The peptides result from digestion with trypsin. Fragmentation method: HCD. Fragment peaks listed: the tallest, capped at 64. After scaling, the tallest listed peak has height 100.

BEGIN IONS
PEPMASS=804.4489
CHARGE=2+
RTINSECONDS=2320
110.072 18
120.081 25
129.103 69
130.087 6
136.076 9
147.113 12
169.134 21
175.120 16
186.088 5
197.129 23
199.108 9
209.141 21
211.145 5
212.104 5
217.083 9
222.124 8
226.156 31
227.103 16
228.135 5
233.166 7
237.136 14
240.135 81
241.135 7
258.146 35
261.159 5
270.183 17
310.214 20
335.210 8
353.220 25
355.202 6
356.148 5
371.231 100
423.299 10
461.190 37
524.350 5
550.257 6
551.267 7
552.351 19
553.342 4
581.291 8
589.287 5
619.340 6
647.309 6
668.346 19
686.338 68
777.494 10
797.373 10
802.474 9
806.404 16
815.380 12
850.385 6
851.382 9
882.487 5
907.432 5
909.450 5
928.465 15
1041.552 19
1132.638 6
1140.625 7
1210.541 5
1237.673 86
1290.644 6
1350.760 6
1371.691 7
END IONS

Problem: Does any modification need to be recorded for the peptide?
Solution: No, nothing to report.

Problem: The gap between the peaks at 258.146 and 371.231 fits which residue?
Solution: Gap of 113.085 observed, consistent with residue mass 113.084 for leucine or isoleucine (L/I).

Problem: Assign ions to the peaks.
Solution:
internal PV-CO	169.134
internal PV	197.129
internal EP-CO	199.108
internal IP	211.145
y2-H2O	217.083
internal PK	226.156
internal EP	227.103
b2-H2O	240.135
b2	258.146
internal IPV	310.214
b3-H2O	353.220
internal EPK	355.202
internal PEE	356.148
b3	371.231
internal IPVL	423.299
y4	461.190
y5	589.287
y11++	619.340
y6	686.338
y7-H2O	797.373
y7	815.380
y8	928.465
y9	1041.552
y10	1140.625
y11	1237.673
y12	1350.760

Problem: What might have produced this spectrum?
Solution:
#1 EKIPVLLEPKPEES | 0.99

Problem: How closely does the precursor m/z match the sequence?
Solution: Calculated m/z: 804.4482; error: +0.9 ppm.

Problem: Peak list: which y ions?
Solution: y4, y5, y6, y7, y8, y9, y10, y11 and y12.

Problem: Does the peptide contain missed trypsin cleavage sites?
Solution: 1 left uncut: after K2.

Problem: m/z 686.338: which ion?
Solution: m/z 686.338 is identified as y6, representing the last 6 residues (PKPEES), charge 1+.